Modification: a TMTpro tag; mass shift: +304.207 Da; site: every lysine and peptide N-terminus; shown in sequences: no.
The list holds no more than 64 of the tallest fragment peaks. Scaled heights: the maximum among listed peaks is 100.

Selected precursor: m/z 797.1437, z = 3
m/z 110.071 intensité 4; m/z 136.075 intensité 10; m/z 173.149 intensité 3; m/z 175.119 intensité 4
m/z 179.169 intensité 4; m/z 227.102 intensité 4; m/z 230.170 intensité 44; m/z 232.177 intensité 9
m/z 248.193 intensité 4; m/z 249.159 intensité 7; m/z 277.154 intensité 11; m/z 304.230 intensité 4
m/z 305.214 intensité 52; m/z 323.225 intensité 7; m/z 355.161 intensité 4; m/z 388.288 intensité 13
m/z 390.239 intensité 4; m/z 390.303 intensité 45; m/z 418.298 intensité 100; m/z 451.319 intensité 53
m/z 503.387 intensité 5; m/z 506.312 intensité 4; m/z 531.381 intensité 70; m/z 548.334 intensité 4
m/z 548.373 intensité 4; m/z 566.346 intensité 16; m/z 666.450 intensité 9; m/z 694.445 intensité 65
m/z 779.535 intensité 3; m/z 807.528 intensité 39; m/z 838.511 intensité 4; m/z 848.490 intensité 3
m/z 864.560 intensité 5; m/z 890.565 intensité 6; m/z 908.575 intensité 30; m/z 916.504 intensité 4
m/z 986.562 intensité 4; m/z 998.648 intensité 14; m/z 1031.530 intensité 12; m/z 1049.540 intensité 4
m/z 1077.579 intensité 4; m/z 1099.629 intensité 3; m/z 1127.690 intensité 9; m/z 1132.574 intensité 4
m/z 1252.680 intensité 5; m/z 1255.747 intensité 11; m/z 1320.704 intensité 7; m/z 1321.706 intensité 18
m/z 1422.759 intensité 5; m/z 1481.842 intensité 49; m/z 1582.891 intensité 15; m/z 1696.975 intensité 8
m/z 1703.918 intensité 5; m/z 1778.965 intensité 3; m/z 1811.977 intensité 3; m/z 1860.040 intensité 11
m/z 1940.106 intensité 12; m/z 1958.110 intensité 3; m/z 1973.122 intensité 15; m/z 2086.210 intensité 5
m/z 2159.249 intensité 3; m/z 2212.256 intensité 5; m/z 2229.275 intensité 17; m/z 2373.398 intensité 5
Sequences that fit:
1. ILYLTPEQEKDK - very high, 99%
Chemical formula: C91[13C]21H184N18[15N]6O31 | Mass error: +0.3 ppm | Bonds covered: 10 of 11 | Protein: Eukaryotic peptide chain release factor subunit 1 (Etf1, Q8BWY3) | Taxon: Mus musculus | Measured neutral mass: 2388.409 Da
Peaks accounted for:
| m/z | ion |
|---|---|
| 451.319 | y1 |
| 566.346 | y2 |
| 998.648 | y3 |
| 1127.690 | y4 |
| 1255.747 | y5 |
| 1481.842 | y7 |
| 1582.891 | y8 |
| 848.490 | y9 2+ |
| 986.562 | y11 2+ |
| 418.298 | b1 |
| 531.381 | b2 |
| 694.445 | b3 |
| 807.528 | b4 |
| 908.575 | b5 |
| 548.334 | y2-H2O |
| 890.565 | b5-H2O |
| 390.303 | a1 |
| 503.387 | a2 |
| 666.450 | a3 |
| 779.535 | a4 |
| 227.102 | internal PE |
| 249.159 | internal LY-CO |
| 277.154 | internal LY |
| 355.161 | internal PEQ |
| 390.239 | internal LYL |
| 916.504 | internal PEQEK |
| 1031.530 | internal PEQEKD |
| 136.075 | imm Y |
| 305.214 | whole tag |

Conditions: In terms of species, the sample is from Mus musculus. Experimental condition: strain: C57BL/6J; genotype: wild type; mixed in run: ages 6, 15, 24 and 30 months. Proteins were cut into peptides with trypsin. Source instrument: Orbitrap Fusion Lumos.